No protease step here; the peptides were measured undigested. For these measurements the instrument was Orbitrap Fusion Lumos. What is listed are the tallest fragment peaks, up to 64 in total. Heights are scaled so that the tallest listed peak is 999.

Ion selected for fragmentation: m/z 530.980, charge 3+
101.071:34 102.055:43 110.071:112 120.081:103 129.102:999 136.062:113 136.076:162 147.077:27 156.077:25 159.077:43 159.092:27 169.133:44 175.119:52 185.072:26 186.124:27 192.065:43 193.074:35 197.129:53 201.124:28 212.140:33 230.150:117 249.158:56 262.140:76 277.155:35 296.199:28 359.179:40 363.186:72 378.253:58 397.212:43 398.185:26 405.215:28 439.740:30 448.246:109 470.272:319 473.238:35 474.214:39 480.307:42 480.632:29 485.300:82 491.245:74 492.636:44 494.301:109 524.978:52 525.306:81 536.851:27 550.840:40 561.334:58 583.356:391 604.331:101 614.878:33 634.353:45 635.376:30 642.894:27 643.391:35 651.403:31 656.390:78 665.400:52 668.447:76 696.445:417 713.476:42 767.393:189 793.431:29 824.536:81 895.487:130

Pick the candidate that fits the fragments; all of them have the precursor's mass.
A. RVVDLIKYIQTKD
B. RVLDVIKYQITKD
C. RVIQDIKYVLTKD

A, peptide RVVDLIKYIQTKD. Match counts for b and y ions: 16 for A, 12 for B and 4 for C.

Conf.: firm, 99%
Fragment assignments: b6 696.445, b5 583.356, b4 470.272, y6 767.393, Imm-Y 136.076, y7 895.487, int TK 230.150, y7^2+ 448.246, b8^2+ 494.301, b2-17^2+ 120.081, y5 604.331, b8-18^2+ 485.300, b7 824.536, prec-17^3+ 525.306, b11-18^2+ 656.390, y2 262.140, a6 668.447, y4 491.245, y3 363.186, y9^2+ 561.334, int YI-28 249.158, b11^2+ 665.400, prec-18^3+ 524.978, b9^2+ 550.840, y4-17 474.214, y4-18 473.238, int YI 277.155, Imm-Q 101.071, int TK-18 212.140, b10^2+ 614.878, y7-17^2+ 439.740, int YIQ 405.215